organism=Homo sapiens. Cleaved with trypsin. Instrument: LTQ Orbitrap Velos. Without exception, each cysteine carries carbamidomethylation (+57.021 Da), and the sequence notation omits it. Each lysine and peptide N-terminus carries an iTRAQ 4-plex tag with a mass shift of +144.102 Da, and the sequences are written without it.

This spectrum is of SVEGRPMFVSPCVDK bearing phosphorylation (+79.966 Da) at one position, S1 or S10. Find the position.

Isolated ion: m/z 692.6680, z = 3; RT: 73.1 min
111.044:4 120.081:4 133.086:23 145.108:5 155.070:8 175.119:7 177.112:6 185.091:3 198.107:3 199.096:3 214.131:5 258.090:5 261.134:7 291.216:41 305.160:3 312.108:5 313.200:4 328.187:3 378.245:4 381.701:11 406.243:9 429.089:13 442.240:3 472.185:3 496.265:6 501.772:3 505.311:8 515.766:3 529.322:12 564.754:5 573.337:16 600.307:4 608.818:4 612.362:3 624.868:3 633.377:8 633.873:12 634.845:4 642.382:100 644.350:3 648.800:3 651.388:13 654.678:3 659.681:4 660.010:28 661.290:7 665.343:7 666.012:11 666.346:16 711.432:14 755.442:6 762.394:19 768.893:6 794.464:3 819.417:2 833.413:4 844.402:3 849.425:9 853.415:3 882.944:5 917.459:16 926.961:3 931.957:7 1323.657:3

It is on S1, making the peptide S(ph)VEGRPMFVSPCVDK. b1 at 312.108, y12²⁺ at 768.893 and y6 at 849.425 will fit S1 but will not fit S10.

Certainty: secure
Peak labels:
  291.22 y1
  660.01 prec-H3PO4³⁺
  762.39 y5
  381.70 y5²⁺
  406.24 y2
  849.43 y6
  505.31 y3
  665.34 y4
  768.89 y12²⁺
  312.11 b1
  564.75 b8²⁺
  882.94 y14²⁺
  145.11 whole tag
  833.41 y13²⁺
  608.82 b10-H3PO4²⁺
  313.20 b2-H3PO4
  120.08 Imm-F
  472.19 PCVD internal
  648.80 b10-H2O²⁺
  844.40 b14-H3PO4²⁺
  1323.66 y10
  515.77 b8-H3PO4²⁺
  328.19 b5-H3PO4²⁺
  442.24 b3-H3PO4